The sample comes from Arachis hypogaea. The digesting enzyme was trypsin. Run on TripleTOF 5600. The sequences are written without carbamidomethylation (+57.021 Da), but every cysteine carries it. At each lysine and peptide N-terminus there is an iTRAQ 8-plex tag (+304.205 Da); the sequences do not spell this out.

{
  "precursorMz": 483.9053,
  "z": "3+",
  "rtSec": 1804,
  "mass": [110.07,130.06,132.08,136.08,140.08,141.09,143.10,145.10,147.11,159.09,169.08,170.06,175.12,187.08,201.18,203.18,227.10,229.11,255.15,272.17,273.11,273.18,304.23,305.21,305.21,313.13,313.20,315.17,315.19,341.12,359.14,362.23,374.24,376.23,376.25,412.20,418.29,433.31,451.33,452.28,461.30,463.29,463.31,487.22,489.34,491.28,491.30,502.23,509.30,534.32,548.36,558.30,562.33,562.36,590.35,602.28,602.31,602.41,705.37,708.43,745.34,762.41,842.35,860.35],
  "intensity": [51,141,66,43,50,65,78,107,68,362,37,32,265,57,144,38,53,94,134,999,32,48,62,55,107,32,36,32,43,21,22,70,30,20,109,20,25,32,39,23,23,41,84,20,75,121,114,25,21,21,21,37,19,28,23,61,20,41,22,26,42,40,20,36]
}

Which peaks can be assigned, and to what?
272.17 = y2 | 159.09 = imm W | 175.12 = y1 | 255.15 = y2-NH3 | 491.30 = b1 | 762.41 = b4 | 860.35 = y7 | 562.36 = a2 | 502.23 = y4 | 705.37 = b3 | 842.35 = y7-H2O

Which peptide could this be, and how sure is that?
WVDGWDDPR
Chance of being right: 0.99

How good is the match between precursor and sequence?
A theoretical m/z of 483.9070 puts the error at -3.5 ppm.